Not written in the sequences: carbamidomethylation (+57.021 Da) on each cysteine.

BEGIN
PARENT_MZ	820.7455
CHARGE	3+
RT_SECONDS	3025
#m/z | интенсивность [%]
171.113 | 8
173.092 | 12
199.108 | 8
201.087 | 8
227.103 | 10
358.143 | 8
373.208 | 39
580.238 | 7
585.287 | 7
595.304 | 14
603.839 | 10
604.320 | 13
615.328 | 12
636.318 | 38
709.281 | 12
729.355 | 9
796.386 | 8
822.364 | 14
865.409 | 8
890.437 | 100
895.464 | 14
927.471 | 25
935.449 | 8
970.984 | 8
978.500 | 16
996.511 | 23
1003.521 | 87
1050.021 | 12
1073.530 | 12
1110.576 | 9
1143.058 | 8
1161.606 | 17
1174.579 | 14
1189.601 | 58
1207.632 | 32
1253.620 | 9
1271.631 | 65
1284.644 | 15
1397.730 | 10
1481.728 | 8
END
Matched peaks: 615.33: y5, 1073.53: y9, 1174.58: y10, 1271.63: y11, 636.32: y11++, 729.36: y12++, 890.44: b8, 1003.52: b9, 1189.60: b10, 595.30: b10++, 1110.58: y10-CH4SO, 1207.63: y11-CH4SO, 1253.62: y11-H2O, 604.32: y11-CH4SO++, 1161.61: a10, 171.11: int LG, 199.11: int PT
Candidates:
- GRDIYLGDIWPTSEEIHALM(+15.99)K (90%)
Modifications: oxidation on M20; Monoisotopic mass: 2459.2155 Da; Error: -0.3 ppm; Matched intensity: 64%; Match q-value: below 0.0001; Organism: Cupriavidus necator
Probable second peptide in the scan: AEDVRPQVTWGTSPEMVISIEDRVPDPEK (4+, m/z 820.91): 201.09: b2, 373.21: y3, 585.29: y5, 895.46: b8, 996.51: b9, 1284.64: y11, 1397.73: y12

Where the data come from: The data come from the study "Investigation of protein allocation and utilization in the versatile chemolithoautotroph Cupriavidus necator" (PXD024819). Origin (species): Cupriavidus necator H16. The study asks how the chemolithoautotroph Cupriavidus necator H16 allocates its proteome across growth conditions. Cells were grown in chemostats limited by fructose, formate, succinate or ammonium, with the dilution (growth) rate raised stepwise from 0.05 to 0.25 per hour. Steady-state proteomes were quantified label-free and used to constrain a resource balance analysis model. Sample details: strain: H16 (DSM 428); genome: GCA_000009285.2; material: whole cells; setting: chemostat steady state; medium: minimal medium, ammonium limitation (fructose carbon source); dilution rate: 0.20 per hour. Digestion protease: trypsin. Fragmentation by HCD; spectra measured on Q Exactive HF.